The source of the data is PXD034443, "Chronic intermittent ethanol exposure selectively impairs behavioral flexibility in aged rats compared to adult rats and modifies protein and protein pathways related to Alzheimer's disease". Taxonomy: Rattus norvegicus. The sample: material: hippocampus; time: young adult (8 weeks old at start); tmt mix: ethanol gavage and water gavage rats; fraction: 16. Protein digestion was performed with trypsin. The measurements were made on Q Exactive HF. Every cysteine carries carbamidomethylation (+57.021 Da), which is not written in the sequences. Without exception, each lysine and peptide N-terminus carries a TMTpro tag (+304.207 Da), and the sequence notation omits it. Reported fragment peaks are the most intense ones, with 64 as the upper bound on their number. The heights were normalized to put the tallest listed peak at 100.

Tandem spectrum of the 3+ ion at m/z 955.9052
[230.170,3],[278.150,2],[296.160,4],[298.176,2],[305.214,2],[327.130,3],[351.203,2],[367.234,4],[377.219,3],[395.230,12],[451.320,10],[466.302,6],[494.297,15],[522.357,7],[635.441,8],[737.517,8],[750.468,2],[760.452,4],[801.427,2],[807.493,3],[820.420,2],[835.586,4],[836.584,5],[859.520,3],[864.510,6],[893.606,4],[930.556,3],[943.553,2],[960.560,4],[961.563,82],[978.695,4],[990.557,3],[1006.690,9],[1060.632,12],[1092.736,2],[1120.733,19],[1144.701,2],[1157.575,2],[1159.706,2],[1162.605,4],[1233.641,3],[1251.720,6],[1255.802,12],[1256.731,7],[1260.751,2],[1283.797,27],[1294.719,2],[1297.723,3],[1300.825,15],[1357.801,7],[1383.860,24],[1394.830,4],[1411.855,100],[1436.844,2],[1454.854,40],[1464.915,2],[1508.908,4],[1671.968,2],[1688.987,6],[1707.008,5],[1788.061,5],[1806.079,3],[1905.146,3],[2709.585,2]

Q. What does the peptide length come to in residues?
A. Residues: 19.

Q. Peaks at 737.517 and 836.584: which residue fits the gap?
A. They sit 99.067 apart, and that matches valine (V) (residue mass 99.068).

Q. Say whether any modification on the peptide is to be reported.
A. No, none to report.

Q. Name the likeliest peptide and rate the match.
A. KVGINYQPPTVVPGGDLAK (99%)

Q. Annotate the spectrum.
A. 1411.855 b7, 961.563 y7, 1454.854 y12, 1283.797 b6, 1383.860 a7, 1120.733 b5, 494.297 int PPTVV, 395.230 int PPTV, 1060.632 y8, 1255.802 a6, 451.320 y1, 1006.690 b4, 635.441 y3, 737.517 b1, 522.357 y2, 1357.801 y11, 1688.987 b10-H2O, 864.510 y6, 1707.008 b10, 836.584 b2, 1788.061 b11-H2O, 1508.908 b8, 1394.830 b7-NH3, 893.606 b3, 978.695 a4, 296.160 int PPT, 1905.146 b12, 807.493 y5, 327.130 int PGGD, 1806.079 b11, 1159.706 y9, 305.214 intact tag, 750.468 y4, 1260.751 y10, 943.553 y7-H2O, 1436.844 y12-H2O, 298.176 int PTV, 1092.736 a5, 278.150 int PPT-H2O

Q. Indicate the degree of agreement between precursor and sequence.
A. Expected m/z 955.9055; deviation -0.3 ppm.

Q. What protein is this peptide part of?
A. Tubulin alpha-8 chain (Tuba8, Q6AY56), residues 352 to 370 (shared; other genes: 6).

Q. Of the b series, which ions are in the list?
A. b1, b2, b3, b4, b5, b6, b7, b8, b10, b11 and b12.